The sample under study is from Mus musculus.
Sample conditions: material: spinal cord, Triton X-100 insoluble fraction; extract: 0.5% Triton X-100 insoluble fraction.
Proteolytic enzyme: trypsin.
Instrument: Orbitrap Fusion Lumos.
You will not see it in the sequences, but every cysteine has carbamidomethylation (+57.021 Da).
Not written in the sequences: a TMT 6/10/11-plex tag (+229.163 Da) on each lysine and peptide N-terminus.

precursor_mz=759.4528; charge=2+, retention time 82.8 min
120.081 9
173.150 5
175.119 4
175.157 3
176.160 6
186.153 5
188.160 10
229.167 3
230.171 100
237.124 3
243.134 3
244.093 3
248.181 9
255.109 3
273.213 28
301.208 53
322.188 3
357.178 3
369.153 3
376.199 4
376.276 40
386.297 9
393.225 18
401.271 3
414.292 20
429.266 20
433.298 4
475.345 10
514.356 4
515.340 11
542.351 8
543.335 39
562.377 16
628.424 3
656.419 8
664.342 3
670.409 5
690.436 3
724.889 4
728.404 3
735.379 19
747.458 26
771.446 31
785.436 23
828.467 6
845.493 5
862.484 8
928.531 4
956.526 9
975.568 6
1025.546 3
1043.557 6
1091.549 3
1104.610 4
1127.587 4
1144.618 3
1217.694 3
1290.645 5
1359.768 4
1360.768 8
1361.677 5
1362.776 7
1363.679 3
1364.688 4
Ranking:
  ALELDGQSVK (confident, 99%)
Modified residues: only the fixed ones; Chemical formula: C61[13C]8H118N14[15N]2O21; Precursor error: +2.9 ppm; Backbone bonds with an ion: 9 of 9; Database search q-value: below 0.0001; Protein match: E3 ubiquitin-protein ligase CHIP (Stub1, Q9WUD1); Neutral mass: 1516.891 Da; Order not fixed by the main ion series: none
Annotation:
120.081 9 none
173.150 5 none
175.119 4 none
175.157 3 none
176.160 6 none
186.153 5 none
188.160 10 none
229.167 3 none
230.171 100 tag ion
237.124 3 none
243.134 3 LE internal
244.093 3 none
248.181 9 none
255.109 3 none
273.213 28 a1
301.208 53 b1
322.188 3 none
357.178 3 none
369.153 3 none
376.199 4 none
376.276 40 y1
386.297 9 a2
393.225 18 none
401.271 3 none
414.292 20 b2
429.266 20 none
433.298 4 none
475.345 10 y2
514.356 4 none
515.340 11 a3
542.351 8 none
543.335 39 b3
562.377 16 y3
628.424 3 a4
656.419 8 b4
664.342 3 none
670.409 5 none
690.436 3 y4
724.889 4 none
728.404 3 none
735.379 19 none
747.458 26 y5
771.446 31 b5
785.436 23 none
828.467 6 b6
845.493 5 none
862.484 8 y6
928.531 4 a7
956.526 9 b7
975.568 6 y7
1025.546 3 b8-H2O
1043.557 6 b8
1091.549 3 none
1104.610 4 y8
1127.587 4 none
1144.618 3 none
1217.694 3 y9
1290.645 5 none
1359.768 4 none
1360.768 8 none
1361.677 5 none
1362.776 7 none
1363.679 3 none
1364.688 4 none